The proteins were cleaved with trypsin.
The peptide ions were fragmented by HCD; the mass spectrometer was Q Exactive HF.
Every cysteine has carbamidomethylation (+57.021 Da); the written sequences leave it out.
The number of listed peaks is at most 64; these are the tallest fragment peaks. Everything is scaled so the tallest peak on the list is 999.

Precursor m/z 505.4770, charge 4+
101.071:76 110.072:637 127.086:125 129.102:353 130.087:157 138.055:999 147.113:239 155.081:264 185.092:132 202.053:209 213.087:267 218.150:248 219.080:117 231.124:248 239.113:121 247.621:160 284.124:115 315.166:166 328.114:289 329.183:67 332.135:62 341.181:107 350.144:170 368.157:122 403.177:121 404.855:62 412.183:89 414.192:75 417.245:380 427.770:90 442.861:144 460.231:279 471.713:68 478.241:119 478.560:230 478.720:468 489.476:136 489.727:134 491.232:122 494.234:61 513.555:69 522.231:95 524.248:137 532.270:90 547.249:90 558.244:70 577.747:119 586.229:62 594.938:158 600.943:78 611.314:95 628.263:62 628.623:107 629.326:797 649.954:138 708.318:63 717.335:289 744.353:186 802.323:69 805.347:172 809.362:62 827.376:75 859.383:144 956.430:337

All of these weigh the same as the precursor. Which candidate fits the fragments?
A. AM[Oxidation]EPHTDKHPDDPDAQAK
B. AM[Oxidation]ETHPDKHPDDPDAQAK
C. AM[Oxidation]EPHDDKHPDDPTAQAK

Choice B, AM[Oxidation]ETHPDKHPDDPDAQAK.

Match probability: 99%
Peak identities:
| m/z | ion |
|---|---|
| 101.071 | imm Q |
| 110.072 | imm H |
| 129.102 | y1-18 |
| 130.087 | y1-17 |
| 147.113 | y1 |
| 155.081 | b2-64 |
| 185.092 | int(PD-28) |
| 213.087 | int(PD) |
| 218.150 | y2 |
| 219.080 | b2 |
| 239.113 | int(TH) |
| 284.124 | b3-64 |
| 315.166 | y6(2+) |
| 328.114 | int(PDD) |
| 329.183 | y3-17 |
| 341.181 | int(PDK) |
| 350.144 | int(HPD) |
| 368.157 | int(ETH) |
| 412.183 | int(PDAQ) |
| 417.245 | y4 |
| 478.241 | int(HPDK) |
| 478.560 | y13(3+) |
| 478.720 | y9(2+) |
| 489.476 | precursor-64(4+) |
| 489.727 | precursor-64(4+) iso1 |
| 522.231 | b5-64 |
| 524.248 | y14(3+) |
| 532.270 | y5 |
| 547.249 | y10(2+) |
| 586.229 | b5 |
| 600.943 | y16(3+) |
| 611.314 | y6-18 |
| 629.326 | y6 |
| 649.954 | y17(3+) |
| 717.335 | y13(2+) |
| 744.353 | y7 |
| 859.383 | y8 |
| 956.430 | y9 |